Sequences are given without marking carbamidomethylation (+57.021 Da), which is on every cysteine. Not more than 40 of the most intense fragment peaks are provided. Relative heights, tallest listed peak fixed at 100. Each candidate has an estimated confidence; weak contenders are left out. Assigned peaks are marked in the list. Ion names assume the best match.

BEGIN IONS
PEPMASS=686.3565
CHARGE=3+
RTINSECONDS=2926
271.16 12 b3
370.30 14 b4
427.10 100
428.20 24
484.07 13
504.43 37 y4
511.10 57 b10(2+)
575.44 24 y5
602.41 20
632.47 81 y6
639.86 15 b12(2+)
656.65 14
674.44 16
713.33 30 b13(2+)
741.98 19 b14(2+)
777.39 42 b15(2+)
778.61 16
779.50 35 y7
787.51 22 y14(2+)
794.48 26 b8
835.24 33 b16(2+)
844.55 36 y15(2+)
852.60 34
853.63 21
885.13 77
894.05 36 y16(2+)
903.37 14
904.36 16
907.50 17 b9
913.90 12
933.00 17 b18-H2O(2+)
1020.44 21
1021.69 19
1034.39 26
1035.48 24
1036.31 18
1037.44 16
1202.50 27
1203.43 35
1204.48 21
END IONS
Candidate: GNVVNPNVIIEEFGADTLR
Confidence in the match: 0.90
Chemical formula: C90H145N25O30; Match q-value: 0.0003; Protein: Leucine--tRNA ligase (leuS, A0A1F2PEZ4); Organism: Acetobacterium wieringae; Measured neutral mass: 2056.048 Da

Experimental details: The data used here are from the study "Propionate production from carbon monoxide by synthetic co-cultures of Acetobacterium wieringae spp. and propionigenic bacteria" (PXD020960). Species listed for the study: Acetobacterium wieringae and Anaerotignum neopropionicum DSM 3847. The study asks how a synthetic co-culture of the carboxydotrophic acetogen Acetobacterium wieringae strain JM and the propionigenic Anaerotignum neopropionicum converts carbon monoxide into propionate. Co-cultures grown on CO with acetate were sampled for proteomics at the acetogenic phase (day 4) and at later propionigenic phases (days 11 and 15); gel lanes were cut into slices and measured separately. The sample: strain: Acetobacterium wieringae strain JM + Anaerotignum neopropionicum DSM 3847; material: cell pellet; treatment: carbon monoxide with 20 mM acetate; medium: basal medium with 1 mM formate, 0.1 g/L yeast extract, 20 mM acetate, CO/N2/CO2 (50:30:20) headspace; time: day 4; extract: SDS lysate, in-gel trypsin digest; fraction: gel slice 1. For digestion, trypsin was used. The instrument in this experiment was LTQ Orbitrap; ions were fragmented by CID. Fragment tolerance: 0.5 m/z.